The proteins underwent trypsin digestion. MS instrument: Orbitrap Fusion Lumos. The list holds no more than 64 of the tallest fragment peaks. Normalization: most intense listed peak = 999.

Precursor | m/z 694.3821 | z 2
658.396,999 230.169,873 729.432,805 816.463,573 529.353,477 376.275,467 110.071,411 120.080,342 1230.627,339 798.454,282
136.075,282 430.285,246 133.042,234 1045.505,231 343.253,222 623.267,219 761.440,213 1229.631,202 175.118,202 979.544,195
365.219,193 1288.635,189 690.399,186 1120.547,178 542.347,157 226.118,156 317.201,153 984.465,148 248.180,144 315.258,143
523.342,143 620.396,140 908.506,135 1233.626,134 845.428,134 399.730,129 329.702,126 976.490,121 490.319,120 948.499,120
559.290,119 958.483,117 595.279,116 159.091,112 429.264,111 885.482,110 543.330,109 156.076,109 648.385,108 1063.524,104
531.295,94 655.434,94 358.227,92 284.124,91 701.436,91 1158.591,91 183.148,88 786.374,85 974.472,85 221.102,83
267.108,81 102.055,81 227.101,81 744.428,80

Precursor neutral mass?
Multiplying (m/z − 1.00728) by 2 gives a neutral mass of 1386.750 Da.

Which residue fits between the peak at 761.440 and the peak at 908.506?
Subtraction gives 147.066, which matches the residue mass of phenylalanine (F) (147.068).

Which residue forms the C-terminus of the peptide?
R (arginine).

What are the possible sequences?
[TMT6plex]-IAEFAFAYAR
Probability: 99%
Other candidates: none

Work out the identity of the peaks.
175.118: y1 +R
845.428: y7
974.472: y8 +E
1045.505: y9 +A
343.253: b1 +[TMT6plex]-I
543.330: b3 +AE
690.399: b4 +F
761.440: b5 +A
908.506: b6 +F
979.544: b7 +A
315.258: a1
102.055: imm(E)
120.080: imm(F)
136.075: imm(Y)
230.169: tag ion

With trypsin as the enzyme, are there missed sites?
No.

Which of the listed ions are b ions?
b1, b3, b4, b5, b6 and b7.

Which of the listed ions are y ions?
y1, y7, y8 and y9.

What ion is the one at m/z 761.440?
The ion b5 gives the peak at m/z 761.440; it corresponds to the first 5 residues (IAEFA), charge 1+.